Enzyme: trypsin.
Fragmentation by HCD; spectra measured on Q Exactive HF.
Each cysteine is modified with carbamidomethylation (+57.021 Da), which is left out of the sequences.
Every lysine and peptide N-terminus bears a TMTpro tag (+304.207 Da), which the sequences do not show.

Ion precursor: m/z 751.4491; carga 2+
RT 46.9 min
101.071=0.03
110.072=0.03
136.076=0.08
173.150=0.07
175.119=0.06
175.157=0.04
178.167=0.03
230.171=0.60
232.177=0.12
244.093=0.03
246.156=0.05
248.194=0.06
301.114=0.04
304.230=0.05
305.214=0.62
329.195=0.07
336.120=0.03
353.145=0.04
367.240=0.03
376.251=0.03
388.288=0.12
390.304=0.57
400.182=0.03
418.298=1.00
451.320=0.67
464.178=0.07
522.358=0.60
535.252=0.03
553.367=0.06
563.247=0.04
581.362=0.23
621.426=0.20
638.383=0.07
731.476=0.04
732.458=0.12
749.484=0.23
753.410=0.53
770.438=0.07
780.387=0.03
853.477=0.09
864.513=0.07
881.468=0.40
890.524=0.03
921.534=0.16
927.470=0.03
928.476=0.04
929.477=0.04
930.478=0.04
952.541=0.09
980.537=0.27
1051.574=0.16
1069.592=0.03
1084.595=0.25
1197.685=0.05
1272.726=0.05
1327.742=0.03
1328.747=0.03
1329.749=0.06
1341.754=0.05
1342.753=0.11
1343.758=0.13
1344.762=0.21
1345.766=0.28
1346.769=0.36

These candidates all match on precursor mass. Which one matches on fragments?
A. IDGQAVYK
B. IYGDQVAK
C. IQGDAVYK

B

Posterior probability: 99%
Explained peaks: 451.320 [y1], 522.358 [y2], 621.426 [y3], 749.484 [y4], 864.513 [y5], 921.534 [y6], 1084.595 [y7], 418.298 [b1], 581.362 [b2], 638.383 [b3], 753.410 [b4], 881.468 [b5], 980.537 [b6], 1051.574 [b7], 731.476 [y4-H2O], 732.458 [y4-NH3], 390.304 [a1], 553.367 [a2], 853.477 [a5], 952.541 [a6], 244.093 [internal DQ], 301.114 [internal GDQ], 336.120 [internal YGD], 400.182 [internal GDQV], 464.178 [internal YGDQ], 101.071 [Imm-Q], 136.076 [Imm-Y], 305.214 [cleaved tag]